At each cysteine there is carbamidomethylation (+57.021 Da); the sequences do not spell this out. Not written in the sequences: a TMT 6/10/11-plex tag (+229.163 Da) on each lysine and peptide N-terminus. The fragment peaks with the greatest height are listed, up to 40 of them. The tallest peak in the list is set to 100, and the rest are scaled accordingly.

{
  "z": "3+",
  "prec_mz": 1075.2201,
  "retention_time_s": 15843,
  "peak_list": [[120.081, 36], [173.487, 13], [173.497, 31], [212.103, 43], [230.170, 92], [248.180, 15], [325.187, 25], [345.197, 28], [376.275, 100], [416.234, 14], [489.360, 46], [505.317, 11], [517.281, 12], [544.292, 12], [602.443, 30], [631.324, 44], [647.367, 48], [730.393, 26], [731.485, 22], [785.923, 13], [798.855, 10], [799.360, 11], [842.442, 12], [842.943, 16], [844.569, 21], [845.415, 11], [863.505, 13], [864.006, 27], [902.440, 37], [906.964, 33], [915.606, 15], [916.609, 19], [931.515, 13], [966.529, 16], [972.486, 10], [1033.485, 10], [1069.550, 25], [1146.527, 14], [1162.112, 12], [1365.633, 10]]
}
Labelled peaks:
y1: 376.275
whole tag: 230.170
y2: 489.360
b4: 631.324
int(PN): 212.103
b7: 902.440
Imm-F: 120.081
y3: 602.443
b1: 345.197
b5: 730.393
int(PNI): 325.187
parent-17^3: 1069.550
y4: 731.485
y5: 844.569
y15^2: 966.529
y6: 915.606
b2: 416.234
b3: 517.281
Proposed peptide: DATNVGDEGGFAPNILENNEALELLK with a sodium ion in place of a proton (+21.982 Da); the site is not settled
Probability: 90%

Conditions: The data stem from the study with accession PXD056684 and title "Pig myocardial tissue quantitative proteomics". Sample source (organism): Sus scrofa domesticus. Sample details: strain: Large White; material: myocardial tissue. Cleaved with trypsin. Fragmentation by HCD; spectra measured on Orbitrap Fusion.